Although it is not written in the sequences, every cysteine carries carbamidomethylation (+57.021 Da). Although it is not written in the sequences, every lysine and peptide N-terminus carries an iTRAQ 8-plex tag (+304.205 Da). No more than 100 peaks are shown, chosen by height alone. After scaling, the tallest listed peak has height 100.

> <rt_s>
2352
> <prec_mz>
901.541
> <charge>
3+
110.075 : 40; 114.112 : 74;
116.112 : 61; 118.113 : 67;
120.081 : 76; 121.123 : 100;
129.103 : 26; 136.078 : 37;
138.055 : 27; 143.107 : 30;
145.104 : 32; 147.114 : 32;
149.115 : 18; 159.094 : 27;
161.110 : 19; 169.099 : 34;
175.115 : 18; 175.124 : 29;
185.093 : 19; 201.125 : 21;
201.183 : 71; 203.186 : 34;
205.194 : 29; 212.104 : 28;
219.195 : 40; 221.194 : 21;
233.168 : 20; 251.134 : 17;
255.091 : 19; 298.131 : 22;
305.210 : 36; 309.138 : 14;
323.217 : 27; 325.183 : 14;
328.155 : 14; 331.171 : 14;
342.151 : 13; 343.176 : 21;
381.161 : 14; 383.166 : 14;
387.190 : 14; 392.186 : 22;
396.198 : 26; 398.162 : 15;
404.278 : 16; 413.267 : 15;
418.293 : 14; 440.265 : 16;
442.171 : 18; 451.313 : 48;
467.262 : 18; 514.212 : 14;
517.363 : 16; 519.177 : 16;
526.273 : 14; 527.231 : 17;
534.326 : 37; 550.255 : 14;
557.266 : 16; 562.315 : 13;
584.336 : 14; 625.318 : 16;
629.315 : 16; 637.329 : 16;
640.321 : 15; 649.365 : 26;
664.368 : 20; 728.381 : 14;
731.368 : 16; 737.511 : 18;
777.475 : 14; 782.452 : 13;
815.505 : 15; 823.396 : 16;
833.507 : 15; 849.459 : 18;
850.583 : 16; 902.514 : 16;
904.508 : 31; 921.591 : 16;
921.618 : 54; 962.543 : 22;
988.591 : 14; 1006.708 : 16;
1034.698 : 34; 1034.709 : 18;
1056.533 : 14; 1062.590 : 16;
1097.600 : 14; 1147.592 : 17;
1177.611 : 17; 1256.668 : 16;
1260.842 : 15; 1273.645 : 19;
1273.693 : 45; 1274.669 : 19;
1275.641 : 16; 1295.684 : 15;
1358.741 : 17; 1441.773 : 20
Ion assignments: tag reporter 114.112; tag reporter 116.112; tag reporter 118.113; tag reporter 121.123; y(1) 175.115; intact tag 305.210; y(5)²⁺ 325.183; y(4) 534.326; y(5) 649.365; b(1) 737.511; b(2) 850.583; y(8) 904.508; b(3) 921.618; a(4) 1006.708; b(4) 1034.709; y(10) 1062.590; y(12)-NH3 1256.668; y(12) 1273.693; y(14) 1441.773
Best candidate: KLALLGGPAPNTGAALDFVLR, 0.90
Modified residues: only the fixed ones
Formula: C110[13C]14H208N32[15N]2O32
Calculated mass: 2701.6104 Da
Share of listed intensity explained: 28%
Bond coverage: 11 of 20
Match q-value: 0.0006
Protein's organism: Felis catus
Neutral mass: 2701.601 Da
Order not fixed by the main ion series: L5-G7, P8-A9, P10-N11, T12-G13, A14-L16, F18-L20

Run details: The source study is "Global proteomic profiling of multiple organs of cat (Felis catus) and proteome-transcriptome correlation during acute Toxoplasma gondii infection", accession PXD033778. Species of origin: Felis catus. Sample conditions: time: 7 days post-infection. The protease here was trypsin. MS/MS acquired on TripleTOF 5600.